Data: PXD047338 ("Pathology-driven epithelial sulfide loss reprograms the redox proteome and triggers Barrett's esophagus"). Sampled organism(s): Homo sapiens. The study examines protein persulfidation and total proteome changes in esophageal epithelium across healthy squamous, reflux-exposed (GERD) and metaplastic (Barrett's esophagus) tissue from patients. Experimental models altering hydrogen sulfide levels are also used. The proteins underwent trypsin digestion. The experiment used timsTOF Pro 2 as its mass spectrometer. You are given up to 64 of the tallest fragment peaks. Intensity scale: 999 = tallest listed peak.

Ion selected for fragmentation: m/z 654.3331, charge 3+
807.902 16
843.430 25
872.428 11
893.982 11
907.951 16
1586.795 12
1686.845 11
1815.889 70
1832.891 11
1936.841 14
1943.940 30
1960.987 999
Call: SSALREEVQSLREEAEK - fairly confident
Formula: C80H137N25O32
Calculated mass: 1959.9861 Da
Precursor error: -4.4 ppm
Protein's organism: Homo sapiens
Observed mass: 1959.977 Da
Residues whose order the peaks leave open: A3-E14
Annotated peaks:
  893.982 y15^2+
  807.902 b14^2+
  843.430 b15^2+
  907.951 b16^2+
  1960.987 precursor